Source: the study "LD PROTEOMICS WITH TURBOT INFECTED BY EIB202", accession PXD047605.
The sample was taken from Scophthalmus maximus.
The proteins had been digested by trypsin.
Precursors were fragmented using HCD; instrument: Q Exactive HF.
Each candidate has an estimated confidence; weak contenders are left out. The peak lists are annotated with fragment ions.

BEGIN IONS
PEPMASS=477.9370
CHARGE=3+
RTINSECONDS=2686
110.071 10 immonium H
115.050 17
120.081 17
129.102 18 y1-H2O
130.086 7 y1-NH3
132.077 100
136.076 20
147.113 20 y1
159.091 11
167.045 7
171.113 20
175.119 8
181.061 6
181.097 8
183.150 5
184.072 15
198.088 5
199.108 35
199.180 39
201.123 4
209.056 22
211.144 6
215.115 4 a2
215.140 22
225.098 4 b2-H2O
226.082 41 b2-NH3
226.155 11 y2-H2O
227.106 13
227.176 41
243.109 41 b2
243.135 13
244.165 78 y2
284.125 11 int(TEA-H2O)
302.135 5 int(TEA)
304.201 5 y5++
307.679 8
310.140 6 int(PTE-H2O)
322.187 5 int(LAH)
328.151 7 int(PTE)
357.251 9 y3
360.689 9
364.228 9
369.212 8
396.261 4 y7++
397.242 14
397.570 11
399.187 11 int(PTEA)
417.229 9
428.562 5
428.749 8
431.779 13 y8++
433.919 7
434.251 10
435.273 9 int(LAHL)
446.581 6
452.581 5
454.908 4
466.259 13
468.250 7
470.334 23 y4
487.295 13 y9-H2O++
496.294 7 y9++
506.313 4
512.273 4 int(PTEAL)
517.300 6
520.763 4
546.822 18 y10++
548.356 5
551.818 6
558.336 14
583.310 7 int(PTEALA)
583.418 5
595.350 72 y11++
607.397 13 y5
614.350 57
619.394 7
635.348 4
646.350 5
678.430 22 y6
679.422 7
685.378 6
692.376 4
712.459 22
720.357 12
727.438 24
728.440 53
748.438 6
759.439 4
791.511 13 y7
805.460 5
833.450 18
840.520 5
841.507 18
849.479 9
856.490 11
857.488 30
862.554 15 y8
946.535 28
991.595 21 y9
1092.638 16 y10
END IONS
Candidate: NQPTEALAHLLPK
Certainty: confident
Mods: none
Calculated monoisotopic mass: 1430.7882 Da
Bond coverage: 11 of 12
Protein match: ATP synthase subunit a (ATP6, C7S7B1)
Protein positions: 124-136
Stretches of unproven order: N1-Q2